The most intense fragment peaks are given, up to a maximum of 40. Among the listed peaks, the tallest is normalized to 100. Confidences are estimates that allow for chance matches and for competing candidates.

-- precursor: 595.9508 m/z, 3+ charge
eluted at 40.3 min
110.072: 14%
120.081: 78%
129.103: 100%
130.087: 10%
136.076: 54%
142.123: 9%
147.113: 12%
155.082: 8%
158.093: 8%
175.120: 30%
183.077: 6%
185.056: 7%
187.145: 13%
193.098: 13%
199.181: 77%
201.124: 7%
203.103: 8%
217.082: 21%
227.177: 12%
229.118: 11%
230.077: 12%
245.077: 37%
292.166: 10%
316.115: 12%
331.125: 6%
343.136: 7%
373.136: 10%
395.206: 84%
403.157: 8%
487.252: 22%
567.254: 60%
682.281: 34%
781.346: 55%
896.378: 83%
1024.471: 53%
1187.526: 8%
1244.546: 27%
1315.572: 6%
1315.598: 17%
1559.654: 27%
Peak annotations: y1 175.12, y3 395.21, y5 567.25, y6 682.28, y7 781.35, y8 896.38, y9 1024.47, y10 1187.53, y11 1244.55, y12 1315.60, y14 1559.65, b2 227.18, y1-NH3 158.09, a2 199.18, internal-LD-CO 201.12, internal-DE-CO 217.08, internal-LD 229.12, internal-GDG 230.08, internal-DE 245.08, internal-YK 292.17, internal-DEA 316.12, internal-DEAG 373.14, imm Y 136.08
Possible identities: {"LLDEAGYKDVDGDGYR": "almost certain, 99%"}
Molecular formula: C77H116N20O29; Mass error: +5.0 ppm; Backbone bonds with an ion: 11 of 15; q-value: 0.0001; Source protein: Solute-binding protein family 5 domain-containing protein (HMPREF9195_01701, A0AA87NNS8); Protein positions: 420-435; Measured neutral mass: 1784.831 Da; Stretches of unproven order: D3-E4, G12-D13, G14-Y15

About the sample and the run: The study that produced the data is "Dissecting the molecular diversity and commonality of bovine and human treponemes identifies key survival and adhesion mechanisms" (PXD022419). Experimental condition: organism: Treponema sp. T19; material: cell pellet. The enzyme used for digestion was trypsin. Note that the instrument was Q Exactive.